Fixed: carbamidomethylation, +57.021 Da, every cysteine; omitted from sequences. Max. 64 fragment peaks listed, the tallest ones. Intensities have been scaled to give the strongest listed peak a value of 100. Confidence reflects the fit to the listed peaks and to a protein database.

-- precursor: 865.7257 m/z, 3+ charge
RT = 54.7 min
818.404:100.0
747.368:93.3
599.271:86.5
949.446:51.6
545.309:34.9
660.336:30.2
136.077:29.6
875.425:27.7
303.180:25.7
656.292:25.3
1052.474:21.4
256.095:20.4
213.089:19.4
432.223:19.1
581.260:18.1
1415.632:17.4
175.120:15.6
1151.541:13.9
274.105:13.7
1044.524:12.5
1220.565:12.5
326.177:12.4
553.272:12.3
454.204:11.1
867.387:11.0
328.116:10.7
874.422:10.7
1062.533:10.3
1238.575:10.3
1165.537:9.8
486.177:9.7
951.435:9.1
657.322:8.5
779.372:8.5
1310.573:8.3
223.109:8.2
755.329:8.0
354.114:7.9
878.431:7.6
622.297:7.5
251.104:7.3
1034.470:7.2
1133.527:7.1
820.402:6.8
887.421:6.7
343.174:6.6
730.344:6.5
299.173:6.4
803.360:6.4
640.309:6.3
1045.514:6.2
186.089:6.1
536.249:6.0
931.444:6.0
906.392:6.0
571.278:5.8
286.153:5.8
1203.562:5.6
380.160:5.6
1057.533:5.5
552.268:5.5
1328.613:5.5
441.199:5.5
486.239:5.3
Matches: {"[Carbamyl]-SDPDLGPNGQVSYCIMASDLEQR": 0.90}
Modified residues: carbamylation on the N-terminus
Chemical formula: C106H167N31O41S2
Calculated monoisotopic mass: 2594.1377 Da
Precursor mass error: +6.8 ppm
Explained intensity: 53%
Cleavages seen: 9 of 22
Protein's organism: Homo sapiens
Neutral mass: 2594.155 Da
Labelled peaks:
Imm-Y 136.077
y1 175.120
internal GQ 186.089
internal DP 213.089
internal SY-CO 223.109
internal SY 251.104
internal ASD-H2O 256.095
internal ASD 274.105
y2-NH3 286.153
y2 303.180
internal DPD 328.116
y3 432.223
internal DPDL 441.199
y4 545.309
y5 660.336
y6-NH3 730.344
y6 747.368
y7 818.404
y8-H2O 931.444
y8 949.446
y9-H2O 1044.524
y9-NH3 1045.514
y9 1062.533

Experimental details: Sampled organism(s): Homo sapiens. Ion dissociation was performed by HCD.